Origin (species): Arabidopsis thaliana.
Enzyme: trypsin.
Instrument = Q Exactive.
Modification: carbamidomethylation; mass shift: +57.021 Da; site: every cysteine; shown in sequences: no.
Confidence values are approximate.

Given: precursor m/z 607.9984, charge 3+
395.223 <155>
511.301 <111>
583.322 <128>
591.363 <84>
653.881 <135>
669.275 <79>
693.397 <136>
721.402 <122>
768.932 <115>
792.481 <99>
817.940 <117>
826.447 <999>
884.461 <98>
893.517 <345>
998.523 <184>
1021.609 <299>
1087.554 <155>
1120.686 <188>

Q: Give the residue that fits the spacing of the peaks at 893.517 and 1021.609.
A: The residue mass of lysine (K) is 128.095, which matches the gap of 128.092.

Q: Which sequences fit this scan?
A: GIDTEWVKTVNLAFTK
Conf.: 99%

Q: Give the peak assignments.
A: 826.447 = y14^2+ | 893.517 = y8 | 1021.609 = y9 | 1120.686 = y10 | 395.223 = y3 | 693.397 = y6 | 653.881 = y11^2+ | 817.940 = y14-17^2+ | 768.932 = y13^2+ | 511.301 = y9^2+ | 792.481 = y7

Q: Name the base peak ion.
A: For m/z 826.447, the assignment is y14^2+: the last 14 residues (DTEWVKTVNLAFTK), charge 2+.

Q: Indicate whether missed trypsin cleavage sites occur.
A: 1 found, after K8.